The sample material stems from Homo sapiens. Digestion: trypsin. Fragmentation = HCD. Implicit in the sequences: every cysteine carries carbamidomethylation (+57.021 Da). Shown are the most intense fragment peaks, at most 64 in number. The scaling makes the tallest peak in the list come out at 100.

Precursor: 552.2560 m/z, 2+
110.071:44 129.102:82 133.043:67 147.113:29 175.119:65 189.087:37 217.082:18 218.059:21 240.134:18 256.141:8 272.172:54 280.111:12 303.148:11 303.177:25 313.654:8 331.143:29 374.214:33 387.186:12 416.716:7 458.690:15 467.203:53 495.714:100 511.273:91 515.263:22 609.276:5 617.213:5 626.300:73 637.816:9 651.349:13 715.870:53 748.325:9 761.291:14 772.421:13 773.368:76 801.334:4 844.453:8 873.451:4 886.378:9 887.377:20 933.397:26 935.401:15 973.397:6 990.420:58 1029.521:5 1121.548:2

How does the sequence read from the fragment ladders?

The uncharged mass of the precursor at m/z 552.2560 (2+) is 1102.497 Da.

y series, reading in from the C-terminus, initial value water plus a proton (19.018):
y1 175.119: +156.101 = R
y2 303.177: +128.058 = Q
y3 374.214: +71.037 = A
y4 511.273: +137.059 = H
y5 626.300: +115.027 = D
y6 773.368: +147.068 = F
y7 933.397: +160.029 = C(+57.02)
y8 990.420: +57.023 = G
Gap between the last y ion and the whole peptide (MH+): 113.08 = L/I

b ladder as read from the N-terminus, with a proton (1.007) as the base:
b? 331.143: +330.136 = a stretch that the mass alone does not identify
b? 801.334: +470.191 = a stretch that the mass alone does not identify
From: last b ion; to: whole peptide (MH+ - H2O); difference: 284.16 = tentatively Q + R, order unknown

Peptide match LGCFDHAQR; calc. mass 1102.498 Da. The ladders do not distinguish L from I.

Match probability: 99%
Peaks accounted for:
m/z 495.714: y8^2
m/z 511.273: y4
m/z 773.368: y6
m/z 626.300: y5
m/z 133.043: Imm-C(cam)
m/z 175.119: y1
m/z 990.420: y8
m/z 467.203: y7^2
m/z 110.071: Imm-H
m/z 374.214: y3
m/z 331.143: b3
m/z 933.397: y7
m/z 303.177: y2
m/z 218.059: int. GC
m/z 458.690: y7-NH3^2
m/z 387.186: y6^2
m/z 303.148: a3
m/z 256.141: y4^2
m/z 313.654: y5^2
m/z 973.397: y8-NH3
m/z 609.276: y5-NH3
m/z 801.334: b7